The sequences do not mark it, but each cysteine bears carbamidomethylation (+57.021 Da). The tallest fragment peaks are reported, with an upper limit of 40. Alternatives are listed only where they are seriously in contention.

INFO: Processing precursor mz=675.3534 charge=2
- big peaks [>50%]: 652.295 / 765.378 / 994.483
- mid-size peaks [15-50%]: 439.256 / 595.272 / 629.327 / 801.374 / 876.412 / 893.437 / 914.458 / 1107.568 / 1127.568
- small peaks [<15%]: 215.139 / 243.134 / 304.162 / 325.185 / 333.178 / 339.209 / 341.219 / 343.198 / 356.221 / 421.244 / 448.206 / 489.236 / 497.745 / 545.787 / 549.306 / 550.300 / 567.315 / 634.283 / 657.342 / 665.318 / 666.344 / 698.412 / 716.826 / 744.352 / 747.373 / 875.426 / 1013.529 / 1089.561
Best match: ELLTQIGFDGEK
Match probability: 99%
Close rivals: none close
Formula: C60H96N14O21
Mass error: +3.6 ppm
Neutral mass: 1348.692 Da
Residues whose order the peaks leave open: E1-L2, G10-K12
Interpreted peaks: a2 (215.14), b2 (243.13), internal-LTQ-H2O (325.19), y3 (333.18), internal-LTQ (343.20), b3 (356.22), b4-H2O (439.26), y4 (448.21), y9-NH3++ (489.24), y9++ (497.75), b5-H2O (567.32), y5 (595.27), y6-H2O (634.28), y6 (652.30), prec-H2O++ (666.34), b6 (698.41), y7-H2O (747.37), y7 (765.38), y8-H2O (875.43), y8-NH3 (876.41), y8 (893.44), y9 (994.48), y10-H2O (1089.56), y10 (1107.57)

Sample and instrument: Sample species: Adineta vaga. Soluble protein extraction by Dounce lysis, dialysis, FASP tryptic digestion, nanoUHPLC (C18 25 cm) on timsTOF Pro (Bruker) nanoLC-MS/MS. Conditions of this sample: material: whole animal soluble protein extract. Enzyme used for proteolysis: trypsin. Spectra from timsTOF Pro.